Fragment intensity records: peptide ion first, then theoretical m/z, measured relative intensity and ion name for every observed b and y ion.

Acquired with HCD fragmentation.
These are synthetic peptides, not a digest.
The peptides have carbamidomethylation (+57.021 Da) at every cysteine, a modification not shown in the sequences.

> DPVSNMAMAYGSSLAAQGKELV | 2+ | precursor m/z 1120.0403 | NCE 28
(213.087 188) [b2]
(312.155 515) [b3]
(399.187 192) [b4]
(513.230 260) [b5]
(545.329 625) [y5]
(644.271 773) [b6]
(673.388 329) [y6]
(715.308 999) [b7]
(744.425 600) [y7]
(815.462 465) [y8]
(846.348 477) [b8]
(917.386 583) [b9]
(928.546 140) [y9]
(1015.578 138) [y10]
(1080.449 287) [b10]
(1102.610 372) [y11]
(1159.632 743) [y12]
(1322.695 431) [y13]
(1393.732 498) [y14]
(1524.773 269) [y15]

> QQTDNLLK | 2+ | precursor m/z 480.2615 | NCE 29
(147.113 750) [y1]
(257.124 70) [b2]
(260.197 530) [y2]
(352.203 66) [y6^2]
(373.281 139) [y3]
(487.324 282) [y4]
(602.351 368) [y5]
(703.398 999) [y6]
(813.410 22) [b7]
(831.457 64) [y7]

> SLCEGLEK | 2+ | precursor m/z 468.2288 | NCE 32
(147.113 110) [y1]
(201.123 214) [b2]
(276.155 114) [y2]
(361.154 27) [b3]
(368.171 108) [y6^2]
(389.239 39) [y3]
(424.713 46) [y7^2]
(446.261 274) [y4]
(547.218 3) [b5]
(575.304 212) [y5]
(660.302 2) [b6]
(735.334 999) [y6]
(848.418 28) [y7]

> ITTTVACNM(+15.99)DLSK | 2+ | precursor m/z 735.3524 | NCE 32
(147.113 53) [y1]
(215.139 266) [b2]
(234.145 147) [y2]
(347.229 55) [y3]
(417.234 28) [b4]
(442.186 36) [y7^2]
(462.256 103) [y4]
(477.705 40) [y8^2]
(516.303 14) [b5]
(527.239 41) [y9^2]
(609.291 50) [y5]
(723.334 145) [y6]
(883.365 385) [y7]
(954.402 999) [y8]
(1053.470 343) [y9]
(1154.518 223) [y10]
(1255.566 218) [y11]
(1356.613 53) [y12]

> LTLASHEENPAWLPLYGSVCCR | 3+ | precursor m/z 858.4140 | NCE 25
(175.119 25) [y1]
(215.139 18) [b2]
(335.150 15) [y2]
(451.186 22) [y7^2]
(495.180 68) [y3]
(498.243 34) [b9^2]
(546.770 103) [b10^2]
(556.255 756) [y9^2]
(582.288 253) [b11^2]
(594.249 30) [y4]
(612.797 135) [y10^2]
(675.328 470) [b12^2]
(681.281 71) [y5]
(705.836 11) [y11^2]
(731.870 201) [b13^2]
(738.302 298) [y6]
(752.394 14) [b7]
(780.396 42) [b14^2]
(836.938 11) [b15^2]
(881.436 33) [b8]
(901.365 229) [y7]
(995.479 169) [b9]
(1014.450 61) [y8]
(1111.502 999) [y9]
(1163.569 323) [b11]
(1224.586 80) [y10]
(1349.648 128) [b12]
(1410.666 41) [y11]
(1462.733 218) [b13]

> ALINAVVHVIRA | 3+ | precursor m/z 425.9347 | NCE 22
(185.128 175) [b2]
(246.156 10) [y2]
(298.187 13) [y5^2]
(298.213 13) [b3]
(347.722 19) [y6^2]
(359.240 19) [y3]
(397.256 40) [y7^2]
(412.255 5) [b4]
(432.774 100) [y8^2]
(458.309 27) [y4]
(483.293 2) [b5]
(489.796 441) [y9^2]
(546.338 999) [y10^2]
(595.367 65) [y5]
(602.880 51) [y11^2]
(694.436 75) [y6]
(793.504 20) [y7]
(864.541 20) [y8]
(978.584 5) [y9]

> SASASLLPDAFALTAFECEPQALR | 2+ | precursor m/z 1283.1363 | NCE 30
(175.119 141) [y1]
(246.108 115) [b3]
(288.203 63) [y2]
(404.178 160) [b5]
(517.262 332) [b6]
(584.352 503) [y5]
(630.346 187) [b7]
(713.394 133) [y6]
(873.425 223) [y7]
(913.463 78) [b10]
(968.467 82) [y17^2]
(1002.467 274) [y8]
(1149.536 325) [y9]
(1220.573 274) [y10]
(1321.620 519) [y11]
(1434.705 304) [y12]
(1505.742 280) [y13]
(1652.810 200) [y14]
(1723.847 123) [y15]
(1935.927 999) [y17]

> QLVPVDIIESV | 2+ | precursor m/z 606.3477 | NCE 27
(118.086 309) [y1]
(205.118 864) [y2]
(242.150 206) [b2]
(334.161 96) [y3]
(341.218 268) [b3]
(652.366 357) [b6]
(765.451 999) [b7]
(871.477 108) [y8]
(878.535 157) [b8]

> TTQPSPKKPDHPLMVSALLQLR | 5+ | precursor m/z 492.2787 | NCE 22
(175.119 46) [y1]
(203.103 71) [b2]
(208.634 34) [y3^2]
(265.176 224) [y4^2]
(288.203 232) [y2]
(321.719 126) [y5^2]
(331.161 13) [b3]
(357.237 11) [y6^2]
(416.262 999) [y3]
(476.593 35) [b13^3]
(520.273 77) [b14^3]
(529.346 864) [y4]
(553.296 115) [b15^3]
(582.307 170) [b16^3]
(605.986 160) [b17^3]
(609.317 29) [b11^2]
(642.430 111) [y5]
(643.680 38) [b18^3]
(681.375 34) [b19^3]
(713.467 21) [y6]
(714.386 33) [b13^2]
(779.906 74) [b14^2]
(829.440 52) [b15^2]
(872.956 124) [b16^2]
(908.475 414) [b17^2]
(965.017 47) [b18^2]

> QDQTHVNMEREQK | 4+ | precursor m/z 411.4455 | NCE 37
(147.113 729) [y1]
(244.093 500) [b2]
(275.171 178) [y2]
(280.661 82) [y4^2]
(345.182 171) [y5^2]
(390.861 361) [y9^3]
(410.703 301) [y6^2]
(424.544 106) [y10^3]
(467.724 665) [y7^2]
(473.199 202) [b4]
(517.258 513) [y8^2]
(560.315 392) [y4]
(585.788 276) [y9^2]
(610.258 109) [b5]
(620.280 32) [b10^2]
(636.312 311) [y10^2]
(689.358 563) [y5]
(820.398 599) [y6]
(934.441 999) [y7]
(1033.510 406) [y8]

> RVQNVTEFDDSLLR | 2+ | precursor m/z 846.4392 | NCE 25
(175.119 240) [y1]
(488.319 999) [y4]
(597.347 27) [b5]
(603.346 656) [y5]
(646.299 64) [b11^2]
(827.437 195) [b7]
(865.441 188) [y7]
(974.505 22) [b8]
(1089.532 519) [b9]
(1204.559 736) [b10]
(1291.591 75) [b11]
(1404.675 76) [b12]
(1517.759 136) [b13]

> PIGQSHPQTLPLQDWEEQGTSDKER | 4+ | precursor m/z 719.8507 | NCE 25
(175.119 45) [y1]
(211.144 311) [b2]
(216.632 27) [y3^2]
(268.166 18) [b3]
(304.162 21) [y2]
(310.661 23) [b6^2]
(396.224 30) [b4]
(396.696 37) [y7^2]
(423.217 69) [b8^2]
(432.257 42) [y3]
(460.725 72) [y8^2]
(473.741 130) [b9^2]
(525.247 84) [y9^2]
(530.283 179) [b10^2]
(547.283 12) [y4]
(578.809 31) [b11^2]
(589.768 43) [y10^2]
(606.615 170) [y15^3]
(620.315 282) [b6]
(634.315 51) [y5]
(635.351 65) [b12^2]
(644.310 27) [y16^3]
(682.807 130) [y11^2]
(699.380 72) [b13^2]
(735.363 49) [y6]
(740.321 56) [y12^2]
(753.029 486) [y19^3]
(756.894 212) [b14^2]
(792.385 155) [y7]
(804.350 48) [y13^2]
(827.726 23) [y21^3]
(849.934 36) [b15^2]
(860.892 20) [y14^2]
(870.412 26) [y22^3]
(889.420 999) [y23^3]
(901.428 27) [b24^3]
(909.419 359) [y15^2]
(914.455 35) [b16^2]
(920.443 65) [y8]
(927.114 237) [y24^3]
(946.474 14) [b9]
(965.961 31) [y16^2]
(978.976 16) [b17^2]
(1016.485 56) [y17^2]
(1049.486 65) [y9]
(1059.558 79) [b10]
(1129.040 42) [y19^2]
(1178.528 44) [y10]